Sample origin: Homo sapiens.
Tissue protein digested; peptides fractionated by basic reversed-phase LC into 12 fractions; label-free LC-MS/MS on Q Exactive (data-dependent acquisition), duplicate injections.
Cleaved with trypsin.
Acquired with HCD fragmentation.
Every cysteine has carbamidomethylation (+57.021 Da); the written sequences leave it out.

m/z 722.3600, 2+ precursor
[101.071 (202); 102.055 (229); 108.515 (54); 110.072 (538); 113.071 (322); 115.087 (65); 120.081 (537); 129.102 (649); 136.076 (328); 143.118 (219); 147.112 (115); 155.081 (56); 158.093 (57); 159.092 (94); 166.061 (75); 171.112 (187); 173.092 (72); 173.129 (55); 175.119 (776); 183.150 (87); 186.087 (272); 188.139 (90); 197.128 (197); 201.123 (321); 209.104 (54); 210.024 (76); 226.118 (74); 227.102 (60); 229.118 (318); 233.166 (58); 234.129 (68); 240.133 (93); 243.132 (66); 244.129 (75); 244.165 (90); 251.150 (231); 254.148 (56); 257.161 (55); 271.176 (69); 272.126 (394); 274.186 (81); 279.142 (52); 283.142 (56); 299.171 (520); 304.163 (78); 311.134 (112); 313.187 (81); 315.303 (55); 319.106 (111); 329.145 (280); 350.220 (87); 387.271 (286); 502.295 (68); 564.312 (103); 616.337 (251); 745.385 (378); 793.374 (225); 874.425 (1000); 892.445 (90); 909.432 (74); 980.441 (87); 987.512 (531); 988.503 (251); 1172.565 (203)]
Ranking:
* (carb)-DLGQIEENDLVR (secure, 99%)
Mods: carbamylation on the N-terminus | Calculated mass: 1442.7001 Da | Error: +3.7 ppm | Matched intensity: 42% | Neutral mass: 1442.705 Da | Order taken from the database: D1-L2
Peak annotations:
| m/z | ion |
|---|---|
| 101.071 | Imm-Q |
| 102.055 | Imm-E |
| 158.093 | y1-17 |
| 175.119 | y1 |
| 244.129 | a2 |
| 257.161 | y2-17 |
| 272.126 | b2 |
| 274.186 | y2 |
| 299.171 | internal LGQ |
| 311.134 | b3-18 |
| 329.145 | b3 |
| 387.271 | y3 |
| 502.295 | y4 |
| 616.337 | y5 |
| 745.385 | y6 |
| 874.425 | y7 |
| 987.512 | y8 |